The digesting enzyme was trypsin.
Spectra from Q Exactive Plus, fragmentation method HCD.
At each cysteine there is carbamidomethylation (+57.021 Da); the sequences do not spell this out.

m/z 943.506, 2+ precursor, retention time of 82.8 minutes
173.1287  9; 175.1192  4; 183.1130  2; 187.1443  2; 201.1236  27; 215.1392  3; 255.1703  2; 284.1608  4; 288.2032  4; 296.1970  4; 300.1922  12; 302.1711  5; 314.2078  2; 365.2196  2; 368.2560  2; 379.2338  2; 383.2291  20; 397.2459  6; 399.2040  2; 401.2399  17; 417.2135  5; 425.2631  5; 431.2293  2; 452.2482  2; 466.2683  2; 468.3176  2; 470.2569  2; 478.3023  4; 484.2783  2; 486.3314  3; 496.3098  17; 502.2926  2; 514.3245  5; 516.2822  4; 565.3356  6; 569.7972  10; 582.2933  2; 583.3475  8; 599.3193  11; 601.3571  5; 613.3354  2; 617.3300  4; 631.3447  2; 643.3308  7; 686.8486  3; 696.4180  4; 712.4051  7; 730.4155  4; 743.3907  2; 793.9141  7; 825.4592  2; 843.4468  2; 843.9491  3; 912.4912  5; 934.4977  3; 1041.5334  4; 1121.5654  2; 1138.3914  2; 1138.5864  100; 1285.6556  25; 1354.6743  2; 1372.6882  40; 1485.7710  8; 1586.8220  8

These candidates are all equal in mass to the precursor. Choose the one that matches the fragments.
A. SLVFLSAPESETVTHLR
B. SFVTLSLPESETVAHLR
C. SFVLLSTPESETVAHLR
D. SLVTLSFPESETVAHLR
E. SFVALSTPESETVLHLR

Option D. The b and y ion matches total 8 for A, 9 for B, 9 for C, 23 for D and 3 for E.

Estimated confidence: confident
Fragment matches:
m/z 173.1287: a2
m/z 175.1192: y1
m/z 183.1130: b2-H2O
m/z 187.1443: int TL-CO
m/z 201.1236: b2
m/z 215.1392: int TL
m/z 284.1608: int TLS-H2O
m/z 288.2032: y2
m/z 296.1970: int LVT-H2O
m/z 300.1922: b3
m/z 302.1711: int TLS
m/z 314.2078: int LVT
m/z 383.2291: b4-H2O
m/z 401.2399: b4
m/z 425.2631: y3
m/z 486.3314: a5
m/z 496.3098: b5-H2O
m/z 514.3245: b5
m/z 569.7972: y10²⁺
m/z 583.3475: b6-H2O
m/z 601.3571: b6
m/z 643.3308: y11²⁺
m/z 686.8486: y12²⁺
m/z 696.4180: y6
m/z 730.4155: b7-H2O
m/z 743.3907: y13²⁺
m/z 793.9141: y14²⁺
m/z 825.4592: y7
m/z 843.4468: y15²⁺
m/z 843.9491: y15²⁺+i
m/z 912.4912: y8
m/z 934.4977: parent-H2O²⁺
m/z 1041.5334: y9
m/z 1121.5654: y10-NH3
m/z 1138.5864: y10
m/z 1285.6556: y11
m/z 1354.6743: y12-H2O
m/z 1372.6882: y12
m/z 1485.7710: y13
m/z 1586.8220: y14